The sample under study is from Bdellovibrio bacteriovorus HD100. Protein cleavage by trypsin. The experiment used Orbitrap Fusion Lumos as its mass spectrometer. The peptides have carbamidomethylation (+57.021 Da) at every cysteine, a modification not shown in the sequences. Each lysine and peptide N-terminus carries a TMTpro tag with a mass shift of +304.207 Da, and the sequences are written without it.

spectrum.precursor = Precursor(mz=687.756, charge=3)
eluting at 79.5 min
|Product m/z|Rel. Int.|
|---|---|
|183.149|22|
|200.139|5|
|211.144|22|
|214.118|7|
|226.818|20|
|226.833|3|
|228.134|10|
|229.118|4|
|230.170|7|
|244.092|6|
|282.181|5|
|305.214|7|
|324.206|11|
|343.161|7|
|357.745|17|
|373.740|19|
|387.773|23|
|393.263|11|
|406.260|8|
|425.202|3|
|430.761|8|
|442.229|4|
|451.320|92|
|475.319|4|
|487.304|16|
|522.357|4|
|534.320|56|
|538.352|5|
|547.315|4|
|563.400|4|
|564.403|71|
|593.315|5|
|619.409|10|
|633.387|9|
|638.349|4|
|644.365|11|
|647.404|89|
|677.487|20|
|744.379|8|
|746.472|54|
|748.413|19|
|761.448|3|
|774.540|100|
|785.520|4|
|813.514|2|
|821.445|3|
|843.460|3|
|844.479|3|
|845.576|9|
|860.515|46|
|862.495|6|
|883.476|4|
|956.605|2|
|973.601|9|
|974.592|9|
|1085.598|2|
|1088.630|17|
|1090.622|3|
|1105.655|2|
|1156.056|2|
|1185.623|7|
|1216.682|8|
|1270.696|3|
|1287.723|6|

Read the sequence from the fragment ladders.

With a charge of 3+, the precursor at m/z 687.756 amounts to 2060.246 Da as a neutral molecule.

y series read C-terminus first; origin at water plus a proton (19.018):
y1 451.320: +432.302 = K(+304.21)
y2 564.403: +113.083 = L/I
y3 677.487: +113.084 = L/I
y4 774.540: +97.053 = P
y5 845.576: +71.036 = A
Intact peptide (MH+) less the final y ion: 1215.68 = unidentified residues

The b series is read from the N-terminus and starts from a proton (1.007):
b1 406.260: +405.253 = T with the terminal +304.21
b2 534.320: +128.060 = Q
b3 647.404: +113.084 = L/I
b4 746.472: +99.068 = V
b5 860.515: +114.043 = N
b6 973.601: +113.086 = L/I
b7 1088.630: +115.029 = D
b8 1216.682: +128.052 = Q
b9 1287.723: +71.041 = A

The matching peptide is TQIVNLDQAPLIK; 2060.249 Da is its calculated mass. Telling L from I takes more than these masses.

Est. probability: 0.99
Annotation: int. PL-CO (183.149), int. NL-CO (200.139), int. PL (211.144), int. VN (214.118), int. NL (228.134), int. LD (229.118), int. DQ (244.092), int. APL (282.181), cleaved tag (305.214), int. NLD (343.161), y4^2 (387.773), b1 (406.260), int. VNLD (442.229), y1 (451.320), b2 (534.320), y2 (564.403), a3 (619.409), b3 (647.404), y3 (677.487), b4 (746.472), y4 (774.540), y5 (845.576), b5 (860.515), y6-NH3 (956.605), b6 (973.601), b7 (1088.630), b8 (1216.682), b9-NH3 (1270.696), b9 (1287.723)